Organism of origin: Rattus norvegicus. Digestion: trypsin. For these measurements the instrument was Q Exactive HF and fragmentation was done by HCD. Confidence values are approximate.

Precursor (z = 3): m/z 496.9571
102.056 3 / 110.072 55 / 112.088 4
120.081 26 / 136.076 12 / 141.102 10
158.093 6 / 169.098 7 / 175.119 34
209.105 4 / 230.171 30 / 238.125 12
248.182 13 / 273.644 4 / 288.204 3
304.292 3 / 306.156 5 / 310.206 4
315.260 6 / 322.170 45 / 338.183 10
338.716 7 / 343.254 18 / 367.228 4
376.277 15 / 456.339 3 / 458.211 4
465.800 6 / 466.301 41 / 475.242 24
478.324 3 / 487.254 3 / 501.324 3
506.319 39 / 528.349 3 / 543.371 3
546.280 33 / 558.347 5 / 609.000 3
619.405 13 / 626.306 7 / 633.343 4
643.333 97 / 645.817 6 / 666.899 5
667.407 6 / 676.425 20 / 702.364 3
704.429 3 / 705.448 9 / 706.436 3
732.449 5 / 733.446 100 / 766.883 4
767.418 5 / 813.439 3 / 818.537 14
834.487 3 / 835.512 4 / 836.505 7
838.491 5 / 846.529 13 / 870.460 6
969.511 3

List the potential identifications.
(tmt)-LYLGGLPAHYR
Confidence: secure, 99%
Alternative assignments: n/a

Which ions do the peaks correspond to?
110.072	Imm-H
112.088	Imm-R-NH3
136.076	Imm-Y
141.102	int. PA-CO
158.093	y1-NH3
169.098	int. PA
175.119	y1
209.105	int. AH
230.171	intact tag
238.125	y3++
273.644	y4++
306.156	int. PAH
315.260	a1
322.170	y5++
338.183	y2
343.254	b1
458.211	y3-NH3
475.242	y3
478.324	a2
506.319	b2
546.280	y4
619.405	b3
626.306	y5-NH3
643.333	y5
676.425	b4
705.448	a5
733.446	b5
813.439	y7
818.537	a6
846.529	b6
870.460	y8

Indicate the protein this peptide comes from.
Basement membrane-specific heparan sulfate proteoglycan core protein (Lama1, D4A409), residues 2844 to 2854 (shared; other genes: 1).

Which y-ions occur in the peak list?
y1, y2, y3, y4, y5, y7 and y8.